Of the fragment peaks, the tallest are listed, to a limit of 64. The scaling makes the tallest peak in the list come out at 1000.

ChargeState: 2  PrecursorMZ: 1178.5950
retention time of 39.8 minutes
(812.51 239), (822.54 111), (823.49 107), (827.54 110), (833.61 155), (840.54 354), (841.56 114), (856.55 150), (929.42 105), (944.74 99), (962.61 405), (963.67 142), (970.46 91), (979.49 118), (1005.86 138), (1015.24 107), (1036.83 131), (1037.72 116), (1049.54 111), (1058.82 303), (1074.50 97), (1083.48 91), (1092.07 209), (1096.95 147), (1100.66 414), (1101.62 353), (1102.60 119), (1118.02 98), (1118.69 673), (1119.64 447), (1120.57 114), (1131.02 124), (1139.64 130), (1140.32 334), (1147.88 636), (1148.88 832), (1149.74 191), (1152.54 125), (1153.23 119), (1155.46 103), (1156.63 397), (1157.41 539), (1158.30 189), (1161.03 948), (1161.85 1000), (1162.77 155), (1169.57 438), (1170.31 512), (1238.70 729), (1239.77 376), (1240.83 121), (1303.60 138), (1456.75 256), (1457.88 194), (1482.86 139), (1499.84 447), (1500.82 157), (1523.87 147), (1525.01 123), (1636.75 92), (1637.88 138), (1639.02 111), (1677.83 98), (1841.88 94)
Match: KLTGVFGHPVSDRENSMTAGPR - high
Elemental formula: C100H162N32O32S
Calculated mass: 2355.1754 Da
Backbone bonds with an ion: 7 of 21
Measured neutral mass: 2355.175 Da
Order not shown by the fragments: K1-G7, P9-V10, S11-D12, S16-R22
Interpreted peaks: 812.51 a8 | 822.54 b8-H2O | 827.54 y15 2+ | 833.61 y8 | 840.54 b8 | 841.56 b8 M+1 | 962.61 y9 | 963.67 y9 M+1 | 1036.83 b10 | 1118.69 y10 | 1119.64 y10 M+1 | 1169.57 p-H2O 2+ | 1238.70 b12 | 1239.77 b12 M+1 | 1303.60 y12-NH3 | 1523.87 b14 | 1525.01 b14 M+1 | 1636.75 y15-NH3 | 1637.88 b15 | 1639.02 b15 M+1

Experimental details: This one is from Staphylococcus aureus subsp. aureus str. Newman. Conditions of this sample: strain: Newman; material: cells; medium: chemically defined medium without methionine; treatment: methionine addition after methionine deprivation; dose: 10 mM methionine; time: 240 min after methionine addition; method: Orbitrap Elite, label-free. For digestion, trypsin was used. Method used for fragmentation: CID. Low-resolution MS/MS; allow 0.5 m/z on fragment masses.